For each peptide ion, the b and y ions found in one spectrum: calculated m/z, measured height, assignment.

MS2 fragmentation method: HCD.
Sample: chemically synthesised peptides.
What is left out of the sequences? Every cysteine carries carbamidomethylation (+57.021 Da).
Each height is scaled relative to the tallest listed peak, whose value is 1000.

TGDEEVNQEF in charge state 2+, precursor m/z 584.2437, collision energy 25
159.076 50 <b_2+>
166.086 1000 <y_1+>
274.103 100 <b_3+>
295.129 81 <y_2+>
403.146 52 <b_4+>
423.187 102 <y_3+>
532.189 357 <b_5+>
537.230 186 <y_4+>
631.257 448 <b_6+>
636.299 31 <y_5+>
745.300 104 <b_7+>
873.358 234 <b_8+>
1002.401 225 <b_9+>

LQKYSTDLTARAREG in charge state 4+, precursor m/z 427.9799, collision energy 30
242.150 51 <b_2+>
330.177 29 <y_9+++>
330.183 29 <y_6++>
361.183 17 <y_3+>
380.707 156 <y_7++>
432.220 24 <y_4+>
437.249 559 <y_8++>
489.923 99 <y_13+++>
494.762 478 <y_9++>
502.279 15 <b_13+++>
532.609 28 <y_14+++>
545.286 339 <y_10++>
545.293 339 <b_14+++>
588.802 655 <y_11++>
670.334 1000 <y_12++>
734.381 46 <y_13++>

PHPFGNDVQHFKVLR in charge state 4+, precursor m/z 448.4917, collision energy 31
175.119 180 <y_1+>
235.119 1000 <b_2+>
240.124 5 <b_4++>
268.634 16 <b_5++>
288.203 143 <y_2+>
325.656 43 <b_6++>
331.721 34 <y_5++>
332.172 32 <b_3+>
342.878 14 <y_8+++>
381.221 17 <y_9+++>
383.169 66 <b_7++>
387.271 207 <y_3+>
400.250 277 <y_6++>
464.280 116 <y_7++>
479.240 71 <b_4+>
513.814 235 <y_8++>
515.366 260 <y_4+>
519.616 51 <y_13+++>
536.262 153 <b_5+>
571.327 276 <y_9++>
628.349 64 <y_10++>
650.305 46 <b_6+>
656.860 222 <y_11++>
662.435 430 <y_5+>
730.394 156 <y_12++>
765.331 101 <b_7+>
799.494 282 <y_6+>
864.400 6 <b_8+>
927.552 106 <y_7+>

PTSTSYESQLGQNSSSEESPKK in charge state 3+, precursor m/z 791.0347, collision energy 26
147.113 71 <y_1+>
199.108 582 <b_2+>
286.140 92 <b_3+>
372.261 262 <y_3+>
387.187 77 <b_4+>
459.293 253 <y_4+>
474.219 108 <b_5+>
489.741 73 <y_9++>
546.762 157 <y_10++>
588.335 77 <y_5+>
610.791 93 <y_11++>
637.283 119 <b_6+>
639.302 380 <y_12++>
695.844 278 <y_13++>
717.378 80 <y_6+>
759.873 103 <y_14++>
766.325 249 <b_7+>
803.389 321 <y_15++>
804.410 259 <y_7+>
853.357 86 <b_8+>
867.911 235 <y_16++>
891.442 349 <y_8+>
949.442 301 <y_17++>
978.474 368 <y_9+>
981.416 411 <b_9+>
992.958 265 <y_18++>
1043.482 284 <y_19++>
1086.998 1000 <y_20++>
1092.517 430 <y_10+>
1094.500 273 <b_10+>
1137.522 433 <y_21++>
1151.521 61 <b_11+>
1220.575 92 <y_11+>
1277.597 469 <y_12+>
1279.580 177 <b_12+>
1390.681 121 <y_13+>

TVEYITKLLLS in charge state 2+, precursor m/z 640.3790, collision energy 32
106.050 84 <y_1+>
201.123 1000 <b_2+>
219.134 260 <y_2+>
330.166 455 <b_3+>
418.232 26 <b_7++>
445.302 9 <y_4+>
474.774 23 <b_8++>
493.229 178 <b_4+>
573.397 121 <y_5+>
606.313 93 <b_5+>
674.445 298 <y_6+>
707.361 66 <b_6+>
787.529 150 <y_7+>
835.456 86 <b_7+>
948.540 333 <b_8+>
950.592 130 <y_8+>
1061.624 266 <b_9+>
1079.635 137 <y_9+>

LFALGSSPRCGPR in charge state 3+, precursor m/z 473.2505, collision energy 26
175.119 8 <y_1+>
261.160 108 <b_2+>
272.172 3 <y_2+>
329.193 3 <y_3+>
332.197 52 <b_3+>
371.693 2 <y_6++>
415.208 5 <y_7++>
458.725 15 <y_8++>
487.235 198 <y_9++>
543.777 218 <y_10++>
579.296 1000 <y_11++>
652.830 254 <y_12++>

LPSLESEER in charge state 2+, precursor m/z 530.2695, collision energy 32
175.119 111 <y_1+>
211.144 107 <b_2+>
298.176 51 <b_3+>
304.162 68 <y_2+>
381.685 16 <y_6++>
411.260 17 <b_4+>
425.201 9 <y_7++>
433.204 17 <y_3+>
473.727 1000 <y_8++>
520.236 121 <y_4+>
649.279 177 <y_5+>
762.363 140 <y_6+>
849.395 365 <y_7+>
946.448 125 <y_8+>

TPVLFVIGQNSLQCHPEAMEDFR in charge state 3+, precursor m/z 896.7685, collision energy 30
175.119 184 <y_1+>
199.108 252 <b_2+>
298.176 737 <b_3+>
322.187 1000 <y_2+>
411.260 427 <b_4+>
437.214 75 <y_3+>
497.719 30 <y_8++>
558.329 354 <b_5+>
566.248 97 <y_9++>
566.257 97 <y_4+>
657.397 366 <b_6+>
697.297 78 <y_5+>
710.293 29 <y_11++>
766.835 38 <y_12++>
768.334 105 <y_6+>
770.481 84 <b_7+>
810.351 96 <y_13++>
867.372 186 <y_14++>
931.401 104 <y_15++>
959.912 850 <y_16++>
994.430 725 <y_8+>
1016.454 683 <y_17++>
1065.988 370 <y_18++>
1131.489 242 <y_9+>
1139.523 361 <y_19++>
1196.065 167 <y_20++>
1245.599 77 <y_21++>
1291.519 137 <y_10+>
1419.578 106 <y_11+>

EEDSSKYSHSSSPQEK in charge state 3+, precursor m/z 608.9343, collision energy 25
147.113 107 <y_1+>
259.092 160 <b_2+>
450.215 141 <y_8++>
493.731 63 <y_9++>
501.267 88 <y_4+>
532.220 253 <b_9++>
575.262 79 <y_10++>
575.736 148 <b_10++>
588.299 88 <y_5+>
639.310 121 <y_11++>
675.331 255 <y_6+>
682.826 139 <y_12++>
726.342 199 <y_13++>
762.363 498 <y_7+>
775.324 110 <b_14++>
783.855 1000 <y_14++>
848.376 101 <y_15++>

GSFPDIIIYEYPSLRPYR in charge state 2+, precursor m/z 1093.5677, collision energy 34
175.119 274 <y_1+>
435.235 148 <y_3+>
617.293 64 <b_6+>
728.883 95 <y_11++>
730.377 71 <b_7+>
785.425 96 <y_12++>
841.967 1000 <y_13++>
899.480 70 <y_14++>
948.007 438 <y_15++>
1021.541 101 <y_16++>
1051.568 168 <y_8+>
1343.674 165 <y_10+>
1456.758 112 <y_11+>
1569.842 73 <y_12+>

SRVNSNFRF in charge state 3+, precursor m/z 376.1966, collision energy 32
122.574 9 <b_2++>
166.086 367 <y_1+>
229.130 27 <b_4++>
235.132 15 <y_3++>
244.140 675 <b_2+>
272.646 45 <b_5++>
322.187 689 <y_2+>
343.209 322 <b_3+>
457.252 784 <b_4+>
469.256 1000 <y_3+>
481.252 18 <b_8++>
520.275 25 <y_8++>
544.284 234 <b_5+>
583.299 320 <y_4+>
658.327 60 <b_6+>
670.331 112 <y_5+>